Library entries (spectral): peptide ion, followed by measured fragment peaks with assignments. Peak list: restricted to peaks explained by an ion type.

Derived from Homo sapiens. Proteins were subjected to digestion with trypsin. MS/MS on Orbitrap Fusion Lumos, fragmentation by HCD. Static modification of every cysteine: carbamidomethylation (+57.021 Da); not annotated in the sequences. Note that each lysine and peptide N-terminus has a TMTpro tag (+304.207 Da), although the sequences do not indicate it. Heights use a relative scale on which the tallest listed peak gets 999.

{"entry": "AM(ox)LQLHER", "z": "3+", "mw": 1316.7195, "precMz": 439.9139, "data": [[110.072, 179, "Imm-H"], [158.093, 22, "y1-NH3"], [175.119, 349, "y1"], [221.114, 186, "y3++"], [223.155, 27, "internal LH-CO"], [239.114, 22, "internal HE-CO"], [242.150, 23, "internal LQ"], [251.150, 106, "internal LH"], [267.109, 66, "internal HE"], [277.656, 41, "y4++"], [287.135, 31, "y2-NH3"], [304.162, 197, "y2"], [305.215, 98, "tag ion"], [332.680, 34, "y5-H2O++"], [333.172, 51, "y5-NH3++"], [348.257, 84, "a1"], [362.183, 60, "internal LHE-H2O"], [376.252, 999, "b1"], [380.193, 28, "internal LHE"], [418.581, 49, "parent-CH4SO+++"], [424.194, 114, "y3-NH3"], [459.289, 422, "b2-CH4SO"], [523.287, 586, "b2"], [537.278, 50, "y4-NH3"], [554.305, 596, "y4"], [572.373, 155, "b3-CH4SO"], [608.377, 64, "a3"], [636.372, 124, "b3"], [664.352, 45, "y5-H2O"], [665.337, 298, "y5-NH3"], [682.363, 274, "y5"], [700.432, 102, "b4-CH4SO"], [764.429, 53, "b4"], [795.447, 118, "y6"], [878.484, 103, "y7-CH4SO"]]}
P(correct): 0.99

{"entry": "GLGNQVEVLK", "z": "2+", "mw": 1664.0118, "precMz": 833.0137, "data": [[305.214, 330, "tag ion"], [362.236, 214, "b1"], [447.326, 107, "a2"], [451.320, 999, "y1"], [475.320, 340, "b2"], [532.342, 220, "b3"], [564.405, 683, "y2"], [646.385, 318, "b4"], [663.474, 365, "y3"], [746.446, 116, "a5"], [774.444, 437, "b5"], [792.515, 320, "y4"], [824.502, 411, "parent-NH3++"], [845.512, 115, "a6"], [873.513, 451, "b6"], [891.583, 368, "y5"], [985.534, 102, "b7-NH3"], [1002.553, 885, "b7"], [1084.587, 118, "b8-NH3"], [1101.623, 914, "b8"], [1133.684, 131, "y7"], [1190.704, 187, "y8"], [1214.708, 724, "b9"]]}
P(correct): 0.99

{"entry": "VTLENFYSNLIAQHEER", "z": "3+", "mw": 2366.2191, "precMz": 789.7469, "data": [[120.081, 651, "Imm-F"], [136.076, 473, "Imm-Y"], [175.119, 174, "y1"], [404.283, 235, "b1"], [505.331, 243, "b2"], [570.262, 194, "y4"], [618.415, 406, "b3"], [698.321, 171, "y5"], [747.457, 500, "b4"], [769.358, 760, "y6"], [861.500, 999, "b5"], [882.442, 596, "y7"], [995.525, 158, "y8"], [1008.568, 479, "b6"], [1109.569, 222, "y9"], [1196.599, 447, "y10"], [1197.603, 452, "y10 13C"], [1359.664, 156, "y11"], [1360.667, 258, "y11 13C"]]}
P(correct): 0.99